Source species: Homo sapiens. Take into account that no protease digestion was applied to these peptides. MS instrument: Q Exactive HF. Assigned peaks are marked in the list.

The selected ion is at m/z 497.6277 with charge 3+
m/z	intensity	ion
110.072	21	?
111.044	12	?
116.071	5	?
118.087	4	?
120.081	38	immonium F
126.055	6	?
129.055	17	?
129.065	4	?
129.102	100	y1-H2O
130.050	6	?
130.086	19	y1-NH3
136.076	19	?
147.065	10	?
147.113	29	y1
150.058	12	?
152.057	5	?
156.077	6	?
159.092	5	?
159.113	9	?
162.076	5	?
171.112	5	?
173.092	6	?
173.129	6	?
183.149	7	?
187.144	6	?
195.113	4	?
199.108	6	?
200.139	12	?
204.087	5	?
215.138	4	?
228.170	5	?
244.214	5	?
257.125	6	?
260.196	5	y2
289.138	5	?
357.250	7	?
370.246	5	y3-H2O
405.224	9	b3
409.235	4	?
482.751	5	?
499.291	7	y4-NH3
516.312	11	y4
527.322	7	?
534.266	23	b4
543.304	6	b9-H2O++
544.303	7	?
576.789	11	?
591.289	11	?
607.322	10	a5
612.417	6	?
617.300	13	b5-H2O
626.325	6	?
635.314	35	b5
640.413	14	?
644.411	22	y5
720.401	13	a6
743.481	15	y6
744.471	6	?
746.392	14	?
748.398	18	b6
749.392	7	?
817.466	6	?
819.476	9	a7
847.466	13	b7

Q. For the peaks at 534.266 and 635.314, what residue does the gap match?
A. The separation is 101.048, consistent with threonine (T) at residue mass 101.048.

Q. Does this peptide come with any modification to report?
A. Negative.

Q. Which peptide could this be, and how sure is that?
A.
- RTFETIVKQQIK (prob. 99%)

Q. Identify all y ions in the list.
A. y1, y2, y4, y5 and y6.